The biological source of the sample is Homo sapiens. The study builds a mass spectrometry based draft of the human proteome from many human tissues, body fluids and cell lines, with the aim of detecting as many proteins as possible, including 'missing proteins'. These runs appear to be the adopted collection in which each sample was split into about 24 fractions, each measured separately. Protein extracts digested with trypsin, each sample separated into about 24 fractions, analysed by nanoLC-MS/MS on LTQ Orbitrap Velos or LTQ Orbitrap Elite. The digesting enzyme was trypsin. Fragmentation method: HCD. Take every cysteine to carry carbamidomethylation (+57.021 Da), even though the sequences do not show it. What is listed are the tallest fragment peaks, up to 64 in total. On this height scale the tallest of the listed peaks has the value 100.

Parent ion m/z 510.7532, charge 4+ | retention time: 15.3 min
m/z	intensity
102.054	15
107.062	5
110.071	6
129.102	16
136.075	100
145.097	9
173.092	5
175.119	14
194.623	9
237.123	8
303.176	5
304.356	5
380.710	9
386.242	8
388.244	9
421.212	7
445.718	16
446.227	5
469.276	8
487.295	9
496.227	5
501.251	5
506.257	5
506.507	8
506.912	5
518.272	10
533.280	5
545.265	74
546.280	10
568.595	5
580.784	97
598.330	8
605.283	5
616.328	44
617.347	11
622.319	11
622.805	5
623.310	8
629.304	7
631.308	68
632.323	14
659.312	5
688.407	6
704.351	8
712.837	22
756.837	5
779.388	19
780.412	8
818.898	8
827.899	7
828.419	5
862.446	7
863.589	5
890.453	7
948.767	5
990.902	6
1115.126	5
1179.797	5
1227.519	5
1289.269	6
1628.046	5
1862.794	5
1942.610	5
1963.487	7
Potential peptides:
#1 KGSITEYTAAEEKEDGRR [very strong]
Modified residues: none
Chemical formula: C84H138N26O33
Calculated mass: 2038.9920 Da
Cleavages seen: 10 of 17
Protein's organism: Homo sapiens
Observed mass: 2038.984 Da
Peak labels:
* 102.054 = immonium E
* 136.075 = immonium Y
* 145.097 = internal-TA-CO
* 173.092 = internal-TA
* 175.119 = y1
* 194.623 = y3++
* 380.710 = y6++
* 386.242 = b4
* 388.244 = y3
* 421.212 = y11+++
* 469.276 = b5-H2O
* 487.295 = b5
* 506.257 = prec-H2O++++
* 506.507 = prec-NH3++++
* 545.265 = y9++
* 580.784 = y10++
* 598.330 = b6-H2O
* 616.328 = b6
* 622.805 = y11-NH3++
* 631.308 = y11++
* 632.323 = y5
* 712.837 = y12++
* 779.388 = b7
* 818.898 = y14-H2O++
* 827.899 = y14++
* 862.446 = b8-H2O